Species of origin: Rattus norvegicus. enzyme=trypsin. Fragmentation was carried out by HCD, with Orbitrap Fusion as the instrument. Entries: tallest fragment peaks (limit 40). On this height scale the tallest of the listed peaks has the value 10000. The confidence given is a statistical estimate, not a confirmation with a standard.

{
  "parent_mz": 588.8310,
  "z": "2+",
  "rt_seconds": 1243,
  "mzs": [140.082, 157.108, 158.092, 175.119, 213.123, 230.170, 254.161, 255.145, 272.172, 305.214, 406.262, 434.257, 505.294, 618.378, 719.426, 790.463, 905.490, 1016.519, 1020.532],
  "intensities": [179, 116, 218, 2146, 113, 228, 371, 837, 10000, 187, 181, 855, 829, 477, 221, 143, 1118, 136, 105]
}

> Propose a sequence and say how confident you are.
  (+304.21)-EAITADPR (firm)

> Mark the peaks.
157.108 y1-H2O | 158.092 y1-NH3 | 175.119 y1 | 254.161 y2-H2O | 255.145 y2-NH3 | 272.172 y2 | 305.214 whole tag | 406.262 a1 | 434.257 b1 | 505.294 b2 | 618.378 b3 | 719.426 b4 | 790.463 b5 | 905.490 b6

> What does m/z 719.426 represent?
The peak at m/z 719.426 is the ion b4, which here means the first 4 residues (EAIT), charge 1+.

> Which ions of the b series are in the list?
b1, b2, b3, b4, b5 and b6.

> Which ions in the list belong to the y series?
y1 and y2.